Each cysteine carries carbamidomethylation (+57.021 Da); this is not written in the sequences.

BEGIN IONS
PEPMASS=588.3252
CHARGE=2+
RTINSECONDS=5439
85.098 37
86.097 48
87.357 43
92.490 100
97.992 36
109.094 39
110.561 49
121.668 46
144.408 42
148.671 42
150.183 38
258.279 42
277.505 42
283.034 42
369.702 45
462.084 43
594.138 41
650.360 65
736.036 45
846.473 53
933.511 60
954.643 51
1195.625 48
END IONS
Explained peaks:
y5 650.36
y7 +PV 846.47
y8 +S 933.51
Imm-L/I 86.10
Peptide: EISPVSFQLR
Assignment confidence: good, 90%
Mods: none
Monoisotopic mass: 1174.6346 Da
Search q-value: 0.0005
From protein: RWD domain containing 4 (RWDD4, A0A671URN1)
Protein positions: 26-35
Organism: Sparus aurata
Precursor neutral mass: 1174.636 Da

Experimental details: Taxonomy: Sparus aurata. Recorded for this sample: material: liver; trial: net handling; time: 45 days. The sample was digested using trypsin. MS instrument: Q Exactive.